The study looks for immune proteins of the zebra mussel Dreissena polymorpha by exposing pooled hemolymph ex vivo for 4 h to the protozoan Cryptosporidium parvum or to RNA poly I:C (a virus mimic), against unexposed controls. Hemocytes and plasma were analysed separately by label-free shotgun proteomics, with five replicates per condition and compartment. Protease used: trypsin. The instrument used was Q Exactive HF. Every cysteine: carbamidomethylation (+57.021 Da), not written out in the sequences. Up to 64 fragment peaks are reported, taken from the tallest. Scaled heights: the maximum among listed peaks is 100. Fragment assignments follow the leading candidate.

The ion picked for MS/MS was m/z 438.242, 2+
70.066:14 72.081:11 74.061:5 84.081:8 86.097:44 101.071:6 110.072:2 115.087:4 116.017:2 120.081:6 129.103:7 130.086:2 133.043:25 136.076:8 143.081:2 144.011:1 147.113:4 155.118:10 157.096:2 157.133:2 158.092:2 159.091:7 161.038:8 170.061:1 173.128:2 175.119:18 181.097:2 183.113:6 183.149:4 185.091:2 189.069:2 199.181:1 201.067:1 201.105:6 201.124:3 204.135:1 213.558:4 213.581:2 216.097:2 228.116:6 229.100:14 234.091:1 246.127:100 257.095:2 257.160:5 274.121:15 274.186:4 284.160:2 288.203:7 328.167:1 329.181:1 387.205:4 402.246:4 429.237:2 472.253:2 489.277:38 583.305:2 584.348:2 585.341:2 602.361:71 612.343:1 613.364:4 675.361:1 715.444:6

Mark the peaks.
y1 +R: 175.119
y2 +V: 274.186
y3 +Q: 402.246
y4 +S: 489.277
y5 +L: 602.361
y6 +L: 715.444
b2 +CL: 274.121
b3 +L: 387.205
y1-NH3: 158.092
y2-NH3: 257.160
y4-NH3: 472.253
y5-H2O: 584.348
a1: 133.043
a2: 246.127
precursor-H2O²⁺: 429.237
int LS-CO: 173.128
int LS-H2O: 183.113
int LS: 201.124
int SQ: 216.097
int LSQ: 329.181
immonium V: 72.081
immonium L/I: 86.097
immonium Q: 101.071

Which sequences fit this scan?
CLLSQVR, 0.99